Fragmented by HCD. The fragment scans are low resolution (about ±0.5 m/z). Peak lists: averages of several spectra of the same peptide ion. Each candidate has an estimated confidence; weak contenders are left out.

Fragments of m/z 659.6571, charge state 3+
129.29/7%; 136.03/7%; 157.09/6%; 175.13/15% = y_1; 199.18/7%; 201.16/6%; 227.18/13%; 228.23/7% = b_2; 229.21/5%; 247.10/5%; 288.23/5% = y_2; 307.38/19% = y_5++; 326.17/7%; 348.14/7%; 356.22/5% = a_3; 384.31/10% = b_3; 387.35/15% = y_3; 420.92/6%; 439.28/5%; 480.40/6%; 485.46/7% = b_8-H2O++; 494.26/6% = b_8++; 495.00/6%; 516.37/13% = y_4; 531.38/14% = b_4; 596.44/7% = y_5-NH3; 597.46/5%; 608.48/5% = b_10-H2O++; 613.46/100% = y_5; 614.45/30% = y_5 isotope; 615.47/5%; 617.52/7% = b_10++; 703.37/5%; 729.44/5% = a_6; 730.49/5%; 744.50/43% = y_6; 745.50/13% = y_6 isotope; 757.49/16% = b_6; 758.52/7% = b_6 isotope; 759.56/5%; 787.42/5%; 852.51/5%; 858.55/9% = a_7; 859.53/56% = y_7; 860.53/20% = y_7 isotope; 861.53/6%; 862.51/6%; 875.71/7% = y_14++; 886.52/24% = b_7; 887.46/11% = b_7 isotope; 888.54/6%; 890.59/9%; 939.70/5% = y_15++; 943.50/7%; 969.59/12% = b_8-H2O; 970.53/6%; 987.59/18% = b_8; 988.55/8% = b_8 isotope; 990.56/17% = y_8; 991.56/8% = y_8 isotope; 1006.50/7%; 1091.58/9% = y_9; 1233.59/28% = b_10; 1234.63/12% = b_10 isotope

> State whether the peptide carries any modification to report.
None.

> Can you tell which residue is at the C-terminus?
R, that is, arginine.

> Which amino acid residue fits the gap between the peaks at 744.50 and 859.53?
The spacing comes out at 115.03. That corresponds to aspartate (D), residue mass 115.03.

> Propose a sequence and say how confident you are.
VQRFPEETMDMPEVLR
Confidence: almost certain

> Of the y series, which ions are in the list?
y1, y2, y3, y4, y5, y6, y7, y8, y9, y14 and y15.

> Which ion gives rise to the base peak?
m/z 613.46 is assigned as y_5, that is, the last 5 residues (PEVLR), charge 1+.

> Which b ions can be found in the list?
b2, b3, b4, b6, b7, b8 and b10.

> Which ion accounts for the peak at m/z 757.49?
m/z: 757.49 | Ion: b_6 | Description: the first 6 residues (VQRFPE), charge 1+